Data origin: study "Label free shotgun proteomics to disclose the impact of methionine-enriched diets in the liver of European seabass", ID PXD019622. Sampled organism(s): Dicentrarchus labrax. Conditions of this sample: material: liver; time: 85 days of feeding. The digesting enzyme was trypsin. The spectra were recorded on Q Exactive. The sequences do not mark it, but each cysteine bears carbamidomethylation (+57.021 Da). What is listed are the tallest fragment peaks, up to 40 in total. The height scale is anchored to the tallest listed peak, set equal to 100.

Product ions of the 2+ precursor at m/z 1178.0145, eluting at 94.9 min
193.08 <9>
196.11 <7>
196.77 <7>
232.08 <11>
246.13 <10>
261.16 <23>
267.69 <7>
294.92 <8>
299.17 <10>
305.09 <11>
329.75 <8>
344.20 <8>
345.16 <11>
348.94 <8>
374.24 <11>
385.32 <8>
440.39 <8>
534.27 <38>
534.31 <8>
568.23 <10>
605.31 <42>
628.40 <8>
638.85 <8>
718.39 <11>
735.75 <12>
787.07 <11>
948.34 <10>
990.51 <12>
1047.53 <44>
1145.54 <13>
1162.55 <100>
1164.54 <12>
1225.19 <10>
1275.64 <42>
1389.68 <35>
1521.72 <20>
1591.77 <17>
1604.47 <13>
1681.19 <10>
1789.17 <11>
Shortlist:
1. EGICGSCAMNIN[+0.9840]GGNTLACLNK (99%)
Elemental formula: C92H155N29O35S4
Calculated monoisotopic mass: 2354.0123 Da
Error: +0.9 ppm
Backbone bonds with an ion: 11 of 21
Stretches of unproven order: E1-C7, A8-M9, G14-T16, N21-K22
Ion assignments: 261.16 is y2 +NK | 374.24 is y3 +L | 534.27 is y4 +C | 605.31 is y5 +A | 718.39 is y6 +L | 990.51 is y9 +GNT | 1047.53 is y10 +G | 1162.55 is y11 +N[+0.9840] | 1275.64 is y12 +I | 1389.68 is y13 +N | 1591.77 is y15 +AM | 1145.54 is y11-NH3 | 948.34 is b9-H2O | 232.08 is internal CA | 305.09 is internal CGS | 345.16 is internal LAC